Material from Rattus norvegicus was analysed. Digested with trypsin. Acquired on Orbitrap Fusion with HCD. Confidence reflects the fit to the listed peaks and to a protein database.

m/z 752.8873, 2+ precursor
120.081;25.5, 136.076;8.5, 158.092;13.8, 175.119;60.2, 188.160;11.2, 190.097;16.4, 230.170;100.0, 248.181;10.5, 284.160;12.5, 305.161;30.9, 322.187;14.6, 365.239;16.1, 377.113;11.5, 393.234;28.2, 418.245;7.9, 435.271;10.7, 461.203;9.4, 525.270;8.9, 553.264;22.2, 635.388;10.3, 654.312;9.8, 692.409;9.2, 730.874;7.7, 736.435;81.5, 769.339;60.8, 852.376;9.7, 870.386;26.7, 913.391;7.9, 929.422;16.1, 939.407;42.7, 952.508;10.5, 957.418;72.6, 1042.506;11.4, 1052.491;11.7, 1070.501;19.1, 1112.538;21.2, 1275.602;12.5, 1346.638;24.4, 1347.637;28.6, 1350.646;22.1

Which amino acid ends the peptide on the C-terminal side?
Arginine (R)

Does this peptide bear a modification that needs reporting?
Yes, list a TMT 6/10/11-plex tag on the N-terminus and carbamidomethylation on C2.

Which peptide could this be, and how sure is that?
{"[TMT6plex]-YC[Carbamidomethyl]TDTSIIFR": "99%"}

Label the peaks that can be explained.
120.08 Imm-F; 136.08 Imm-Y; 158.09 y1-NH3; 175.12 y1; 230.17 tag ion; 305.16 y2-NH3; 322.19 y2; 365.24 a1; 377.11 int C[Carbamidomethyl]TD; 393.23 b1; 418.25 y3-NH3; 435.27 y3; 525.27 a2; 553.26 b2; 635.39 y5; 654.31 b3; 736.44 y6; 769.34 b4; 852.38 b5-H2O; 870.39 b5; 929.42 a6; 939.41 b6-H2O; 952.51 y8; 957.42 b6; 1042.51 a7; 1052.49 b7-H2O; 1070.50 b7; 1112.54 y9

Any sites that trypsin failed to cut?
No, none.

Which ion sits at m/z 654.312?
It is b3 at m/z 654.312: the first 3 residues (YCT), charge 1+.

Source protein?
Xaa-Pro dipeptidase (Pepd, Q5I0D7), residues 57 to 66.

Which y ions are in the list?
y1, y2, y3, y5, y6, y8 and y9.